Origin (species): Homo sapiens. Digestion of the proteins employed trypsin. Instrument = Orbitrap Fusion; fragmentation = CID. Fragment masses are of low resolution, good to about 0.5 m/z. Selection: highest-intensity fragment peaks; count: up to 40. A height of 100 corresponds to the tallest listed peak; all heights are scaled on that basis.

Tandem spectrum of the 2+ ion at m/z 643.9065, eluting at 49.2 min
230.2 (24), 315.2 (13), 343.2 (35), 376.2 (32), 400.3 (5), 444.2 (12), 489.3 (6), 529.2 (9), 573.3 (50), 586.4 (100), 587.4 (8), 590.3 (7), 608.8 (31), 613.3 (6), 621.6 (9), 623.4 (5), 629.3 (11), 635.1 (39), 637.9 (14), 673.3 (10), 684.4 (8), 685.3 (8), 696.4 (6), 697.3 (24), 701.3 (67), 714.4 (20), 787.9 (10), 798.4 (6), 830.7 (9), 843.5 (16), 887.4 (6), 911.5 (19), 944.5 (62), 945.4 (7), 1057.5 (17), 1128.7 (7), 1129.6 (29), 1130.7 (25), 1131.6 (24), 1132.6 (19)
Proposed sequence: (tmt)-ITEQPLK(tmt) (confidence 0.99)
Modified residues: a TMT 6/10/11-plex tag on the N-terminus and a TMT 6/10/11-plex tag on K7
Formula: C53[13C]8H105N11[15N]2O16
Mass error: -2.1 ppm
Cleavages seen: 6 of 6
Taxon: Homo sapiens
Observed mass: 1285.798 Da
Order taken from the database: none
Labelled peaks:
315.2 a(1)
343.2 b(1)
376.2 y(1)
444.2 b(2)
489.3 y(2)
573.3 b(3)
586.4 y(3)
587.4 y(3) iso1
635.1 precursor-H2O 2+
684.4 b(4)-NH3
696.4 y(4)-H2O
697.3 y(4)-NH3
701.3 b(4)
714.4 y(4)
798.4 b(5)
843.5 y(5)
911.5 b(6)
944.5 y(6)
945.4 y(6) iso1